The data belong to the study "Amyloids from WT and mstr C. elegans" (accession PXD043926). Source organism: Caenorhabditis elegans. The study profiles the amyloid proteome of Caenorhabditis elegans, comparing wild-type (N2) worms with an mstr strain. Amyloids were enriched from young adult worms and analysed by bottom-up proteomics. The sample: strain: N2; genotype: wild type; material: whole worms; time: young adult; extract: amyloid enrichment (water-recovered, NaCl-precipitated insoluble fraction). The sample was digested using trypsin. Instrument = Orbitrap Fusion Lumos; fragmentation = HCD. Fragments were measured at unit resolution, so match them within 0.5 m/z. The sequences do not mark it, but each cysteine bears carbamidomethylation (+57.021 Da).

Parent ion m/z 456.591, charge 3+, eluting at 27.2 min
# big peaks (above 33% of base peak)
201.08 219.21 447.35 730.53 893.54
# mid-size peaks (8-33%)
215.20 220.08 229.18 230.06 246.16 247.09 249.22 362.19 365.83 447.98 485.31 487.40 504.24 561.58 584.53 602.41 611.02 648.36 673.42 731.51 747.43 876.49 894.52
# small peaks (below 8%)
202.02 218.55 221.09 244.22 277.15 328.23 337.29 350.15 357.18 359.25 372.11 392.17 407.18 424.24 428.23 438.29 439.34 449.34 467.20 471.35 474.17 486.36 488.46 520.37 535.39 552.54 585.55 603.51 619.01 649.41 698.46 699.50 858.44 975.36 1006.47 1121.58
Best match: FVDLYGADKLVK - 99%
PTMs: none; Chemical formula: C65H102N14O18; Explained intensity: 66%; Protein: Trifunctional enzyme subunit alpha, mitochondrial (ech-1.2, Q9GYT0); Residues: 738-749; Observed mass: 1366.751 Da
Assignments: {"219.21": "a2", "229.18": "b2-H2O or y2-NH3", "246.16": "y2", "247.09": "b2", "328.23": "y6-H2O++", "337.29": "y6++", "359.25": "y3", "362.19": "b3", "365.83": "y7++", "438.29": "y8-H2O++", "447.35": "y8++", "487.40": "y4", "488.46": "y4 isotope", "504.24": "y9++", "561.58": "y10++", "602.41": "y5", "603.51": "y5 isotope", "611.02": "y11++", "673.42": "y6", "730.53": "y7", "731.51": "y7 isotope", "876.49": "y8-NH3", "893.54": "y8", "894.52": "y8 isotope", "1006.47": "y9", "1121.58": "y10"}